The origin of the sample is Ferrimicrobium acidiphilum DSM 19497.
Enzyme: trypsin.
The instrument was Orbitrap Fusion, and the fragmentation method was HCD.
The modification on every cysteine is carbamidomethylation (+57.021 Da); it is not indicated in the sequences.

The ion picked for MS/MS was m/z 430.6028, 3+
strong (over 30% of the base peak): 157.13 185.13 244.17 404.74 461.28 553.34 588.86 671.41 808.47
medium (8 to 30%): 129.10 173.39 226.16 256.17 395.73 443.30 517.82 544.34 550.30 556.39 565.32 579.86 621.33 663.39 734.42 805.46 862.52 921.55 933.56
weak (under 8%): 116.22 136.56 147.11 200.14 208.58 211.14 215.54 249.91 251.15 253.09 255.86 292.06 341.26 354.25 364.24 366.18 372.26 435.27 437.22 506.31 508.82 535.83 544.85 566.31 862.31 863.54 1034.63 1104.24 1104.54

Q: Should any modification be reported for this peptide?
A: No, nothing to report.

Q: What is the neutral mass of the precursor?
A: 1288.787 Da, calculated as (m/z − 1.00728) × 3.

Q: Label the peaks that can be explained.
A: 147.11 is y(1)+, 244.17 is y(2)+, 372.26 is y(3)+, 443.30 is y(4)+, 556.39 is y(5)+, 671.41 is y(6)+, 808.47 is y(7)+, 404.74 is y(7)++, 921.55 is y(8)+, 461.28 is y(8)++, 1034.63 is y(9)+, 517.82 is y(9)++, 553.34 is y(10)++, 588.86 is y(11)++, 185.13 is b(2)+, 256.17 is b(3)+, 734.42 is b(7)+, 129.10 is y(1)-H2O+, 226.16 is y(2)-H2O+, 354.25 is y(3)-H2O+, 395.73 is y(7)-H2O++, 508.82 is y(9)-H2O++, 544.34 is y(10)-H2O++, 579.86 is y(11)-H2O++, 157.13 is a(2)+, 200.14 is int(AK), 251.15 is int(LH), 253.09 is int(HD), 364.24 is int(LLH), 366.18 is int(LHD), 435.27 is int(ALLH), 437.22 is int(HDIA)

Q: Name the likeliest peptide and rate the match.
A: LAALLHDIAKPK
Reliability: 0.99

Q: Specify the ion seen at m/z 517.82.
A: The peak at m/z 517.82 belongs to y(9)++, i.e. the last 9 residues (LLHDIAKPK), charge 2+.